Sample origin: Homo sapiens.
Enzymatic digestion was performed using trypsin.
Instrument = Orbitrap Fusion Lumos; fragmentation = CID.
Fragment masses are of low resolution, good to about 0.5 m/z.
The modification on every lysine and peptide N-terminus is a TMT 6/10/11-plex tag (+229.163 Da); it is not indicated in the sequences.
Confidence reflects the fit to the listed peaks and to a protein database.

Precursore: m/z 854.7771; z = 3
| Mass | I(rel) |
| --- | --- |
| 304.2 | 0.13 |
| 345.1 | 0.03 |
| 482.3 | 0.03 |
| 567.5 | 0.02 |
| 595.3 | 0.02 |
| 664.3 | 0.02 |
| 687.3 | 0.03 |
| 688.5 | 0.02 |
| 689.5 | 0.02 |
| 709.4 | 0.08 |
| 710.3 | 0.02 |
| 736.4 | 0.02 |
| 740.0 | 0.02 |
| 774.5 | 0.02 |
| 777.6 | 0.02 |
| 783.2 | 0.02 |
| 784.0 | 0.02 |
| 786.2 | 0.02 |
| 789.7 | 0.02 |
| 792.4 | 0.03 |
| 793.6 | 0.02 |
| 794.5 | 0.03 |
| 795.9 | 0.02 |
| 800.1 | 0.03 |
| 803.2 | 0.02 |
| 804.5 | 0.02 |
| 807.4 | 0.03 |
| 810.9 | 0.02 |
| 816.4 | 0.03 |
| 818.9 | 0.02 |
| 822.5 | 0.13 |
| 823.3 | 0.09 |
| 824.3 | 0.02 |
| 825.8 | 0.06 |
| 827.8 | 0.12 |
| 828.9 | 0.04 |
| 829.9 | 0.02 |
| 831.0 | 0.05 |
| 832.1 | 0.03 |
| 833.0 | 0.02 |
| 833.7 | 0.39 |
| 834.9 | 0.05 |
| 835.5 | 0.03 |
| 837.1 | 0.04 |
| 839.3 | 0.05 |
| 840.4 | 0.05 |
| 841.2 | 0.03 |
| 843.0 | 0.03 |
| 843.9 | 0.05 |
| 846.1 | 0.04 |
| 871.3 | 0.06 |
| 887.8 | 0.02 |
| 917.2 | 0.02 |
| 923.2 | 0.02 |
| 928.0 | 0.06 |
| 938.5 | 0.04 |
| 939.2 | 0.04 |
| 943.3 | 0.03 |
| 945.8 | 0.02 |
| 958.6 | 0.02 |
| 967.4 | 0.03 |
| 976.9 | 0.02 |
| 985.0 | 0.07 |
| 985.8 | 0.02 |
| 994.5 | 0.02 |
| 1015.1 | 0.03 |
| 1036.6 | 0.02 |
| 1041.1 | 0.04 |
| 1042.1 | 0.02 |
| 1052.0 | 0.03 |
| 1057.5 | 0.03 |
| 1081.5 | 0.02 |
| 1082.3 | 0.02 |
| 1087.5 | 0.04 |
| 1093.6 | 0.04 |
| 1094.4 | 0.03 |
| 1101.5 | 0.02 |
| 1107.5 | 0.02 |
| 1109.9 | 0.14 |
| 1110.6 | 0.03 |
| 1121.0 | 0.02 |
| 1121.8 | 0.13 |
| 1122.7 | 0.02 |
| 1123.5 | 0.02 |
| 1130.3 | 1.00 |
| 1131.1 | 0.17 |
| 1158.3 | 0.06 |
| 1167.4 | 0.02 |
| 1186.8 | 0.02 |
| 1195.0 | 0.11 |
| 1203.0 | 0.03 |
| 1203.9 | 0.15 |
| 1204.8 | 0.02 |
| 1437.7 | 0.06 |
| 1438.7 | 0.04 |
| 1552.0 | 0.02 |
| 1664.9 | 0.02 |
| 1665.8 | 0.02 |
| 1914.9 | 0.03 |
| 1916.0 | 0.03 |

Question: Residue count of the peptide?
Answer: 21 residues.

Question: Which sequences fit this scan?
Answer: {"DHINLPGFSGQNPLRGPNDER": "99%"}

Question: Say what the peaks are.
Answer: 304.2 y_2, 345.1 b_1, 482.3 b_2, 687.3 y_6, 688.5 y_6 isotope, 709.4 b_4, 710.3 b_4 isotope, 822.5 b_5 or y_15++, 1036.6 y_9-NH3, 1041.1 y_19++, 1109.9 y_20++, 1130.3 b_19++, 1195.0 b_20++